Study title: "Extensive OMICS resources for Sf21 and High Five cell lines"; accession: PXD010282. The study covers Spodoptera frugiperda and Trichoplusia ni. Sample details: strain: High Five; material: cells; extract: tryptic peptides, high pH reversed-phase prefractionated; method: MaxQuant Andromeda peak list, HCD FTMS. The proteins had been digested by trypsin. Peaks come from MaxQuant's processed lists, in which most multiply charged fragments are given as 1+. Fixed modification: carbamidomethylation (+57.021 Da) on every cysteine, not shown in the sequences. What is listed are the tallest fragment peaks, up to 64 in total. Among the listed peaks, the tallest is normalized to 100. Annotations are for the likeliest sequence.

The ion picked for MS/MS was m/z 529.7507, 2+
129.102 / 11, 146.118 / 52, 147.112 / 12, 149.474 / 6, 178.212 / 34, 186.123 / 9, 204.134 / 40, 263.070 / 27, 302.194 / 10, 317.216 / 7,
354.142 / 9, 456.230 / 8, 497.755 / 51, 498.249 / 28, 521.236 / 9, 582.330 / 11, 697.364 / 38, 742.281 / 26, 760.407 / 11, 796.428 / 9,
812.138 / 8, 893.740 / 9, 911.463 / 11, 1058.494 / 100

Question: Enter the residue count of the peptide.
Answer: The peptide is 9 residues long.

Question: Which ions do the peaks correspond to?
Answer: 129.102 = y1-18, 147.112 = y1, 186.123 = y2-18, 204.134 = y2, 263.070 = b2, 317.216 = y3, 456.230 = y8^2, 521.236 = precursor-17^2, 582.330 = y5, 697.364 = y6, 742.281 = b6, 796.428 = y7, 911.463 = y8, 1058.494 = precursor

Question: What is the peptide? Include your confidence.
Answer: M(ox)DVDHQIGK
Confidence: 99%